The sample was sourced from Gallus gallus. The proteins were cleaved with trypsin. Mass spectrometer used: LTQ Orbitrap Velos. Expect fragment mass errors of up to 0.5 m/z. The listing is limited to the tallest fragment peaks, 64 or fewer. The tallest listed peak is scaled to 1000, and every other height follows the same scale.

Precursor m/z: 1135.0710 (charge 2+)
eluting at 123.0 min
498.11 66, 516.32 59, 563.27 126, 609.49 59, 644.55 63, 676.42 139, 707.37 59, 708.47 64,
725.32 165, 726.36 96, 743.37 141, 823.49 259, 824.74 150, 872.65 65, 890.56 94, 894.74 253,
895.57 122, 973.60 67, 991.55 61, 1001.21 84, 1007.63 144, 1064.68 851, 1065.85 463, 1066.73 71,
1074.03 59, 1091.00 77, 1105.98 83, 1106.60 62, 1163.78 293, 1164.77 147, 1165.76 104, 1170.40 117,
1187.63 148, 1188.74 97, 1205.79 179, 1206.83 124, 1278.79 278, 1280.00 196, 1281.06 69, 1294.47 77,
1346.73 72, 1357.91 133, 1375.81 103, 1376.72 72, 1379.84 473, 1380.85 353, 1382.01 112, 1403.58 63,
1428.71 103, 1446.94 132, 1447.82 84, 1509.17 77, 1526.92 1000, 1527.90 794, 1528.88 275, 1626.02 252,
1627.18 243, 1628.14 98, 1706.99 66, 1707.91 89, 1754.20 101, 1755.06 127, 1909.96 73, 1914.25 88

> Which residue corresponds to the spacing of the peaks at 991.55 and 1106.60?
With a residue mass of 115.03, aspartate (D) matches the gap of 115.05.

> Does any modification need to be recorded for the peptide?
No, none.

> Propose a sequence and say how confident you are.
GGGADSAQVFTDVGLAFLSDTIK (confident)

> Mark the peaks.
b7+ = 516.32; y5+ = 563.27; b8+ = 644.55; y6+ = 676.42; b9-H2O+ = 725.32; b9+ = 743.37; y7+ = 823.49; b10-H2O+ = 872.65; b10+ = 890.56; y8+ = 894.74; y8+ iso1 = 895.57; b11-H2O+ = 973.60; b11+ = 991.55; y9+ = 1007.63; y10+ = 1064.68; y10+ iso1 = 1065.85; b12+ = 1106.60; y11+ = 1163.78; y11+ iso1 = 1164.77; b13-H2O+ = 1187.63; b13-H2O+ iso1 = 1188.74; b13+ = 1205.79; b13+ iso1 = 1206.83; y12+ = 1278.79; b15+ = 1375.81; b15+ iso1 = 1376.72; y13+ = 1379.84; y13+ iso1 = 1380.85; b16-H2O+ = 1428.71; y14+ = 1526.92; y14+ iso1 = 1527.90; y15+ = 1626.02; y15+ iso1 = 1627.18; b18+ = 1706.99; y16+ = 1754.20; y16+ iso1 = 1755.06

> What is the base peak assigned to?
m/z 1526.92 represents y14+, namely the last 14 residues (FTDVGLAFLSDTIK), charge 1+.